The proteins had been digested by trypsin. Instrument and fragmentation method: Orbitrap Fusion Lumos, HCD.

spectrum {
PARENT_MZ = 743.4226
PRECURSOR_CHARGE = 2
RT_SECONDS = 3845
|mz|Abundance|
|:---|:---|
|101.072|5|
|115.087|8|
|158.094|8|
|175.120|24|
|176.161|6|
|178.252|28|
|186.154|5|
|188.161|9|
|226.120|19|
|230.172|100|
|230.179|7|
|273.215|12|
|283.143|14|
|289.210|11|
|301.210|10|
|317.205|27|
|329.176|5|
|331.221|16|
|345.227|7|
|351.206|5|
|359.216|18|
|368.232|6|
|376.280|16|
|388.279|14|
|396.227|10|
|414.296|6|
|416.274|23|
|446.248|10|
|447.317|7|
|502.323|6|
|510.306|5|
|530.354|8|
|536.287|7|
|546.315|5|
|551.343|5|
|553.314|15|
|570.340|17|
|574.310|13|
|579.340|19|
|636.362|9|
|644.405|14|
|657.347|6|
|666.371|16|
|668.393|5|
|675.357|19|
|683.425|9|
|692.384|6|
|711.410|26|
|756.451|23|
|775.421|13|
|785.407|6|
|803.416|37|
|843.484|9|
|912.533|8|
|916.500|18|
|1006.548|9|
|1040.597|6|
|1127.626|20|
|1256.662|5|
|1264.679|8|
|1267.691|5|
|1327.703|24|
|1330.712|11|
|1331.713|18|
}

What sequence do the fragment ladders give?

The neutral mass of the precursor (m/z 743.4226, 2+) is 1484.831 Da.

The y series goes from the C-terminus, and its starting value is water plus a proton (19.018):
y1 175.120: +156.102 = R
y3 345.227: +170.107 = possibly A + V, or G + L/I
y5 570.340: +225.113 = possibly P + Q
y6 683.425: +113.085 = L/I
y8 912.533: +229.108 = possibly Q + T
y9 1040.597: +128.064 = Q
y10 1127.626: +87.029 = S
From the last y ion to the intact peptide (MH+): 358.21 = E with the terminal +229.16

b ladder from the N-terminus, baseline proton = 1.007:
b1 359.216: +358.209 = E with the terminal +229.16
b2 446.248: +87.032 = S
b3 574.310: +128.062 = Q
b4 675.357: +101.047 = T
b5 803.416: +128.059 = Q
b6 916.500: +113.084 = L/I

Together the steps give [+229.1629]-ESQTQL[gap 225.113][gap 170.107]R, with each open stretch written as its mass. Mass does not tell L from I, so L stands for either.

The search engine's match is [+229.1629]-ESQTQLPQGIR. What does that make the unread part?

225.113 = PQ (calculated 225.111)
170.107 = GI (calculated 170.106)
The whole peptide comes to 1484.815 Da, against 1484.831 measured.

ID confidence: very strong
Peak labels:
| m/z | ion |
|---|---|
| 101.072 | Imm-Q |
| 158.094 | y1-NH3 |
| 175.120 | y1 |
| 230.172 | whole tag |
| 283.143 | int PQG |
| 331.221 | a1 |
| 345.227 | y3 |
| 359.216 | b1 |
| 396.227 | int LPQG |
| 446.248 | b2 |
| 546.315 | a3 |
| 553.314 | y5-NH3 |
| 570.340 | y5 |
| 574.310 | b3 |
| 657.347 | b4-H2O |
| 675.357 | b4 |
| 683.425 | y6 |
| 775.421 | a5 |
| 785.407 | b5-H2O |
| 803.416 | b5 |
| 912.533 | y8 |
| 916.500 | b6 |
| 1040.597 | y9 |
| 1127.626 | y10 |